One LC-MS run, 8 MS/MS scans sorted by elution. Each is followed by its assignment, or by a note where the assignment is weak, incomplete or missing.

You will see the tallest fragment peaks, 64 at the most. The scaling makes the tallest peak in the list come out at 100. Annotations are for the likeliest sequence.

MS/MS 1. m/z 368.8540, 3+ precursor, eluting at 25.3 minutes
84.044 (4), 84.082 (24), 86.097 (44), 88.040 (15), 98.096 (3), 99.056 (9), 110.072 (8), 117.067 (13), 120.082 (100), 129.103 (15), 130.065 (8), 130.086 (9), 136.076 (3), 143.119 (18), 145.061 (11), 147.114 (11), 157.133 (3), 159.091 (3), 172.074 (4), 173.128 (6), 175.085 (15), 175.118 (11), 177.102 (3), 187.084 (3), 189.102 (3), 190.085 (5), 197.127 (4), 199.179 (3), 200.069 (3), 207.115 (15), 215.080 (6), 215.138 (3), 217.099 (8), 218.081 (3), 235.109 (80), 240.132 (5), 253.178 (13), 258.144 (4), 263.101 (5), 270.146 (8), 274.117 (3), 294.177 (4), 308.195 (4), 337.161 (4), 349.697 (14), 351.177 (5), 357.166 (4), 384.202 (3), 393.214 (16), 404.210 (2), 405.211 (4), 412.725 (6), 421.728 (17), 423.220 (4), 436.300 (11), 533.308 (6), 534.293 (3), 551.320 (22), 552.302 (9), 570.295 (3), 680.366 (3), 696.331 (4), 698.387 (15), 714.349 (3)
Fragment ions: y1 +K 147.114 | y2 +F 294.177 | y3 +K[Methyl] 436.300 | y4 +D 551.320 | y5 +F 698.387 | y5^2 349.697 | y6^2 +S 393.214 | y7^2 +G 421.728 | b2 +DF 263.101 | y1-H2O 129.103 | y1-NH3 130.086 | y4-H2O 533.308 | y4-NH3 534.293 | y5-H2O 680.366 | y6-H2O^2 384.202 | y7-H2O^2 412.725 | a1 88.040 | a2 235.109 | internal-GS-CO 117.067 | internal-GS 145.061 | internal-DK[Methyl] 258.144 | internal-FDK[Methyl] 405.211 | K-NH3 immonium 84.082 | F immonium 120.082
Possible identities:
* DFGSFDK[Methyl]FK (0.85)

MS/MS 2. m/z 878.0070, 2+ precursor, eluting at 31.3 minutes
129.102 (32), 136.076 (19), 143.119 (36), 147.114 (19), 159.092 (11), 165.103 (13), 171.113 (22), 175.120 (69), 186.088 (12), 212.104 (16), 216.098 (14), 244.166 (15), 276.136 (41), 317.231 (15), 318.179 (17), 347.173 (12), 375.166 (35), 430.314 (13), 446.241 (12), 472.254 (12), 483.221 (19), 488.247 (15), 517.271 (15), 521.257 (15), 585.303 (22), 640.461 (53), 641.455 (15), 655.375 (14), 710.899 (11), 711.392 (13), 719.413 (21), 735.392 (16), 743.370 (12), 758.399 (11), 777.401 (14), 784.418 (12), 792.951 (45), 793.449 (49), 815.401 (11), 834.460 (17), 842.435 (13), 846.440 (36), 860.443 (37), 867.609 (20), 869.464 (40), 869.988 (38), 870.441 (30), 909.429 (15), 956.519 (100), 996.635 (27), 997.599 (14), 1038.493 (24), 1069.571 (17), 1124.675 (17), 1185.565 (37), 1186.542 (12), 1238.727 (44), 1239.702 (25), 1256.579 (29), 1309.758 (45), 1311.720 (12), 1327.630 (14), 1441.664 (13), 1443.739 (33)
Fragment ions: y1 +R 175.120 | y2 +K[Methyl] 317.231 | y3 +L 430.314 | y5 +PI 640.461 | y8 +ENL 996.635 | y9 +Q 1124.675 | y10 +N 1238.727 | y11 +A 1309.758 | y11^2 655.375 | y12^2 +Q 719.413 | y13^2 +F 792.951 | b2 +AV 171.113 | b3 +F 318.179 | b4 +Q 446.241 | b5 +A 517.271 | y12-NH3^2 710.899 | a2 143.119 | internal-FQA 347.173 | y13^2 13C 793.449
Possible identities:
* AVFQANQENLPILK[Methyl]R (0.90)

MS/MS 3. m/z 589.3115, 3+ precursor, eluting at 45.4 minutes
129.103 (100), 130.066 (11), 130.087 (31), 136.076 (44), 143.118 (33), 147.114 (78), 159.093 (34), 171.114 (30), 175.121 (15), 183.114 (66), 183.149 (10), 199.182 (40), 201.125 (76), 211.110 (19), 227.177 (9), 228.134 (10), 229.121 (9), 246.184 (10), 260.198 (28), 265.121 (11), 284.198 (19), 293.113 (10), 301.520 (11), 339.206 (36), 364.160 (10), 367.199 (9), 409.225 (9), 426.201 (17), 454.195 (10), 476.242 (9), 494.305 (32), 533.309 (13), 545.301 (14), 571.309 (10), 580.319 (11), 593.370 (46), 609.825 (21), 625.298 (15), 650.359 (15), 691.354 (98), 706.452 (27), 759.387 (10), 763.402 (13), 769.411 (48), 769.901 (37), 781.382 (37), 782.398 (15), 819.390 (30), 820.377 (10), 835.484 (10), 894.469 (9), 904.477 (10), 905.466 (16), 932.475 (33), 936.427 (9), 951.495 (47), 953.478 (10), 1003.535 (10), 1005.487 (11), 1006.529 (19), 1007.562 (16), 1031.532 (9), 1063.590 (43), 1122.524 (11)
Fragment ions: y1 +K 147.114 | y2 +L 260.198 | y4 +SW 533.309 | y7 +K[Methyl]DD 905.466 | y9^2 +AL 545.301 | y10^2 +E 609.825 | y11^2 +Y 691.354 | y13^2 +GV 769.411 | b2 +EV 229.121 | b9 1003.535 | y1-H2O 129.103 | y1-NH3 130.087 | b2-H2O 211.110 | b4-H2O 367.199 | a2 201.125 | Y immonium 136.076 | W immonium 159.093
Possible identities:
* EVGVYEALK[Methyl]DDSWLK (0.55)
* EVGVYEALKD[Methyl]DSWLK (0.15)
* EVGVYEALKDD[Methyl]SWLK (0.15)

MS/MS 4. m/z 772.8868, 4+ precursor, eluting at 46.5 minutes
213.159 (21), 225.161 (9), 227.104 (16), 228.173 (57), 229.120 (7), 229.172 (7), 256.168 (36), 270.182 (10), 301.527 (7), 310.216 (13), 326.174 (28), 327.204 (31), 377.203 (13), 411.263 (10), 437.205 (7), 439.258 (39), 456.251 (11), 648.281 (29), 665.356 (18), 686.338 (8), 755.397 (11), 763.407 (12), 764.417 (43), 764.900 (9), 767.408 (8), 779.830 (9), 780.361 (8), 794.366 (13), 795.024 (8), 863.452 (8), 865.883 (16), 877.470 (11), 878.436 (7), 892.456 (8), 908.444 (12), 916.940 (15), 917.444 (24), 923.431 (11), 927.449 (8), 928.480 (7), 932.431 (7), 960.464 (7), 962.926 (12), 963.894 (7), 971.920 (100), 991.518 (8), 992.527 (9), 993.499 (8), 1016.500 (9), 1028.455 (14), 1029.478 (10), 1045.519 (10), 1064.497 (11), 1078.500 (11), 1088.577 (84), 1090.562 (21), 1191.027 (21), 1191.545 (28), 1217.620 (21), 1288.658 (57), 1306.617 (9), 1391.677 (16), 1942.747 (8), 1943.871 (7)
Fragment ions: y3 +TEK 377.203 | y6 +QYV 767.408 | y8 +HC[Carbamidomethyl] 1064.497 | y10 +LE 1306.617 | y14^2 865.883 | y16^2 +PD 971.920 | y16^3 648.281 | y17^2 +I 1028.455 | y20^2 +PEV 1191.027 | y20^3 794.366 | b3 +GLV 270.182 | y16-H2O^2 962.926 | internal-LVP 310.216 | internal-VEP 326.174 | internal-PIVE 439.258 | internal-PIVEPE 665.356
Possible identities:
* GLVPIVEPEVIPDGDHDLEHC[Carbamidomethyl]QYVTEK (0.90)

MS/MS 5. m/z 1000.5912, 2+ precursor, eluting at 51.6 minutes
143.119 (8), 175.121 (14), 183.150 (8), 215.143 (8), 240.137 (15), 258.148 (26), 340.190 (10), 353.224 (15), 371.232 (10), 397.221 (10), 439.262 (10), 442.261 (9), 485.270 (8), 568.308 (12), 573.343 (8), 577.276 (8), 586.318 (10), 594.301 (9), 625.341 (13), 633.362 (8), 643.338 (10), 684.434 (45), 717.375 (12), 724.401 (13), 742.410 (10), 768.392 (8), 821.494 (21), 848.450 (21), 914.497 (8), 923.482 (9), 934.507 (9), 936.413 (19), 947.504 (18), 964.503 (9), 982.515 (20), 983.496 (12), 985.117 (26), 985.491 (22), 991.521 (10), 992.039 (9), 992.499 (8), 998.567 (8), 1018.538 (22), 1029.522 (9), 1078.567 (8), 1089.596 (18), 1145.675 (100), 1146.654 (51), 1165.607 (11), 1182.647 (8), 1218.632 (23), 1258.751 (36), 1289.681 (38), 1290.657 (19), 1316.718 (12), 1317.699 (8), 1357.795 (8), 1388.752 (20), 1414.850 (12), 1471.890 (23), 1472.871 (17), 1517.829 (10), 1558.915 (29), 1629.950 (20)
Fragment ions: y6 684.434 | y7 +H 821.494 | y10 +PNI 1145.675 | y10^2 573.343 | y11 +L 1258.751 | y12 +V 1357.795 | y13 +G 1414.850 | y14 +G 1471.890 | y15 +S 1558.915 | y16 +A 1629.950 | b3 +GVT 258.148 | b4 +I 371.232 | b5 +A 442.261 | b7 +SG 586.318 | b8 +G 643.338 | b9 +V 742.410 | b14 1316.718 | y1-H2O 143.119 | y2-NH3 215.143 | b3-H2O 240.137 | b4-H2O 353.224 | b7-H2O 568.308 | b8-H2O 625.341 | b9-H2O 724.401 | internal-PEL 340.190
Possible identities:
* GVTIASGGVLPNIHPELLAK[Methyl] (0.70)
* GVTIASGGVLPNIHPE[Methyl]LLAK (0.15)

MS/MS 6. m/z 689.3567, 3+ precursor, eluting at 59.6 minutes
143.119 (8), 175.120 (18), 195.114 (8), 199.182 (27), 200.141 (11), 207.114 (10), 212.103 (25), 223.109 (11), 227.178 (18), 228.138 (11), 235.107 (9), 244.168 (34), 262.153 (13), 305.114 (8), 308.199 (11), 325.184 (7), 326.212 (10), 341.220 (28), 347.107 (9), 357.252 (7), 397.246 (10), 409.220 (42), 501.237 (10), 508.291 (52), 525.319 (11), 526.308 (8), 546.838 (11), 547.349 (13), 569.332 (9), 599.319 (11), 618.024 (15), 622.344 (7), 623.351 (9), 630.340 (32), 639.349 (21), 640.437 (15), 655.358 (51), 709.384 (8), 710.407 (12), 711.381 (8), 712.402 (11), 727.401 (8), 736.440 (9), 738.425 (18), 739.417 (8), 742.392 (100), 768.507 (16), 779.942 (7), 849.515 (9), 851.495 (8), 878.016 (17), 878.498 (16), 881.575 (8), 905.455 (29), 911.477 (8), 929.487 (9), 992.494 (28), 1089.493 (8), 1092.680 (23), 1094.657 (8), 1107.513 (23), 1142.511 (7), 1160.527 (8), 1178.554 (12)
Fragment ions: y1 +R 175.120 | y5 630.340 | y8 +GEI 929.487 | b5 599.319 | b6 +I 712.402 | y8-H2O 911.477 | a1 143.119 | a2 244.168
Possible identities:
* [Carbamidomethyl]-LTQAQIFDYGEIPNFPR (0.30)

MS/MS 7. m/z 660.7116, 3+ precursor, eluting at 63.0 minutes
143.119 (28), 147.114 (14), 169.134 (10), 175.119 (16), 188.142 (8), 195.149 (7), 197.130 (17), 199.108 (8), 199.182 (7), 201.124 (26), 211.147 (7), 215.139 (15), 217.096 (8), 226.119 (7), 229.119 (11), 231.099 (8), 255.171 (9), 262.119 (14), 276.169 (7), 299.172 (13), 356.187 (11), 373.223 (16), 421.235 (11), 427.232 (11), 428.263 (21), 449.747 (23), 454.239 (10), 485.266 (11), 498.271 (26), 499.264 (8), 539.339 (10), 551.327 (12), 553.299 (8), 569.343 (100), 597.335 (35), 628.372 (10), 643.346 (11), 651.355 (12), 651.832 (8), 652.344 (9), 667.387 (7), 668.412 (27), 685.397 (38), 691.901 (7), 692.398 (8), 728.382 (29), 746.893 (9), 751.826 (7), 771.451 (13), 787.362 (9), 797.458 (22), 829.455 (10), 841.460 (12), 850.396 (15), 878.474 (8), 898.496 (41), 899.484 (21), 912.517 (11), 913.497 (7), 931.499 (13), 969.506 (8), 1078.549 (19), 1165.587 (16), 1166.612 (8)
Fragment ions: y1 +R 175.119 | y2 +T 276.169 | y3 +P 373.223 | y5 +PV 569.343 | y6 +V 668.412 | y7 +E 797.458 | y8^2 +T 449.747 | y13^2 692.398 | b2 +[Carbamidomethyl]-LQ 299.172 | b3 +Q 427.232 | b4 +A 498.271 | b5 +V 597.335 | b6 +M 728.382 | b7 +L 841.460 | b8 +G 898.496 | b9 +A 969.506 | y3-NH3 356.187 | y5-H2O 551.327 | b11-NH3 1166.612 | a1 143.119 | internal-VP-CO 169.134 | internal-VP 197.130 | internal-PT 199.108 | internal-EV-CO 201.124 | internal-LT 215.139 | internal-EV 229.119 | internal-TE 231.099
Possible identities:
* [Carbamidomethyl]-LQQAVMLGALTEVPVPTR (0.70)

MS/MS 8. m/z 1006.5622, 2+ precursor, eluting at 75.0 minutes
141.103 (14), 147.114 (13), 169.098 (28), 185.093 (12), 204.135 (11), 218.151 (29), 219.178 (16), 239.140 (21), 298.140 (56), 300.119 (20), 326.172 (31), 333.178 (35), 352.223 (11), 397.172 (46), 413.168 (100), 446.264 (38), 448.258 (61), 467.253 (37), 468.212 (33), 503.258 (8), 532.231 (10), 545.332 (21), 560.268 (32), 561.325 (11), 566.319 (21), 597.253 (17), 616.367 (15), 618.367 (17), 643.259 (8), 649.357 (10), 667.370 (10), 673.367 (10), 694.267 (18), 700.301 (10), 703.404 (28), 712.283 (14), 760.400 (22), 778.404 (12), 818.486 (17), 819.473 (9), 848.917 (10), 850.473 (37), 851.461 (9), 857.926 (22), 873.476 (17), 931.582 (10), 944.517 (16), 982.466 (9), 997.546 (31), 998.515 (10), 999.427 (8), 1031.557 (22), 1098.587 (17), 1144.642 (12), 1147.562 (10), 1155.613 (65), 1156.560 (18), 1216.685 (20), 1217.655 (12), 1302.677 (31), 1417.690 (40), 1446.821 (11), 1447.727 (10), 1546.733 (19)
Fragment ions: y1 +K 147.114 | y2 +G 204.135 | y4 +PF 448.258 | y6 +GL 618.367 | y8 +SL 818.486 | y12 1216.685 | y13^2 +E 673.367 | b2 +[Formyl]-LP 239.140 | b3 +I 352.223 | b4 +D 467.253 | b5 +V 566.319 | b6 +T 667.370 | b9 +EGE 982.466 | b6-H2O 649.357 | b7-H2O 778.404 | parent-H2O^2 997.546 | internal-PID 326.172
Possible identities:
* [Formyl]-LPIDVTEGEVISLGLPFGK (0.90)

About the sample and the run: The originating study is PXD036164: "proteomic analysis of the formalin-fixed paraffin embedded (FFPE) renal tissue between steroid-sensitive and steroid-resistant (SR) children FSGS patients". Source species: Homo sapiens. The sample: material: kidney biopsy, formalin-fixed paraffin-embedded; clinical group: focal segmental glomerulosclerosis (children). Digestion protease: trypsin. The instrument in this experiment was Q Exactive HF; ions were fragmented by HCD.